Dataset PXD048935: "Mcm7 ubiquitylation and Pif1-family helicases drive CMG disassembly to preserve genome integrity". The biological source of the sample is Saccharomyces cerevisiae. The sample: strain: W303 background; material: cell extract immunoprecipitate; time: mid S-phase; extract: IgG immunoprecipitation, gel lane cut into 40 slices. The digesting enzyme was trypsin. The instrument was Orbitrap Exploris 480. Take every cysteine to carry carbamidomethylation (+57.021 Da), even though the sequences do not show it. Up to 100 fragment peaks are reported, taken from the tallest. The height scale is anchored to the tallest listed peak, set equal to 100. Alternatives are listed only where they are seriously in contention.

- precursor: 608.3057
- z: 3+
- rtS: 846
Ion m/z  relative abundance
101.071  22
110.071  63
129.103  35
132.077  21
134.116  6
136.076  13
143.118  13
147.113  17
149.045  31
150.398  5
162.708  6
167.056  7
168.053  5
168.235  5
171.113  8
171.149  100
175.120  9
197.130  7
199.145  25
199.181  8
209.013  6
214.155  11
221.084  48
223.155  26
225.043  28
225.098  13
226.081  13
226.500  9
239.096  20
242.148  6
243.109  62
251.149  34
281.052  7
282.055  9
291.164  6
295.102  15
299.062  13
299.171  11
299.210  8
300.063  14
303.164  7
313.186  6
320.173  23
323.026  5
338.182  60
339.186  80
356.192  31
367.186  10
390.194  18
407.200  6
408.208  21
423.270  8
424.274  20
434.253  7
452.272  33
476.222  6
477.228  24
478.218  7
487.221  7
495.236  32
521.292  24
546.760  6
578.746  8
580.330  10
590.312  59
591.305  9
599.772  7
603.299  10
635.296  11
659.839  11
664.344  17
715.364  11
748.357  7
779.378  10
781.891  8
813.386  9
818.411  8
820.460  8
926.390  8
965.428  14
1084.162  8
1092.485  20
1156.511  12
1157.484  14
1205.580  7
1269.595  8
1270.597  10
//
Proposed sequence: VVNQLLTEM[Oxidation]DGM[Oxidation]NAKK
Match probability: 0.99
Formula: C75H131N21O27S2; Theoretical neutral mass: 1821.8965 Da; Share of listed intensity explained: 22%; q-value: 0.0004; Protein: Cell division control protein 48 (CDC48, P25694); Position in protein: 610-625; Observed mass: 1821.895 Da; Order not fixed by the main ion series: Q4-L5, T7-E8, G11-K15
Peak labels: 171.149 [a2]; 129.103 [y1-H2O]; 199.145 [b2]; 101.071 [imm Q]; 390.194 [y7++]; 147.113 [y1]; 664.344 [y6]; 1156.511 [y10]; 635.296 [y11++]; 603.299 [y11-CH4SO++]; 779.378 [y7]; 1270.597 [y11 iso1]; 926.390 [y8]; 1269.595 [y11]; 578.746 [y10++]; 1205.580 [y11-CH4SO]; 313.186 [b3]